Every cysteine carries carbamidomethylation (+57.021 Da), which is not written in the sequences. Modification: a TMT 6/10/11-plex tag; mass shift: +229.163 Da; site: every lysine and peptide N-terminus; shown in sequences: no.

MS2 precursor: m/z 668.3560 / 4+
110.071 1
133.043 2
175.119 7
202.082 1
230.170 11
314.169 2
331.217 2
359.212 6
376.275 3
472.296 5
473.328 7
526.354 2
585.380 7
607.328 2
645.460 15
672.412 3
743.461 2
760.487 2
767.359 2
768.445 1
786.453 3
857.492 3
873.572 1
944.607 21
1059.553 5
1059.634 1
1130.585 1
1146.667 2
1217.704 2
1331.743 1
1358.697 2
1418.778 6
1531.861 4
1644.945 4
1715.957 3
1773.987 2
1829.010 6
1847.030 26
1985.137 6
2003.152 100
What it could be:
  FTECCQAADKAACLLPK, probability 0.80
Peak labels: 133.043 immonium C(cam) | 230.170 whole tag | 376.275 y1 | 473.328 y2 | 607.328 b3 | 767.359 b4

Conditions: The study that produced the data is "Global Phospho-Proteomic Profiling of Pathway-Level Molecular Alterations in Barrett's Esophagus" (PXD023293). Derived from Homo sapiens. Sample conditions: material: esophageal biopsy; multiplexed: Barrett's esophagus, paired adjacent normal and non-Barrett's control biopsies. The digest was prepared with trypsin. The spectra were recorded on Q Exactive HF-X. Multiply charged fragments may be listed at their singly charged m/z, since the data were charge-deconvoluted.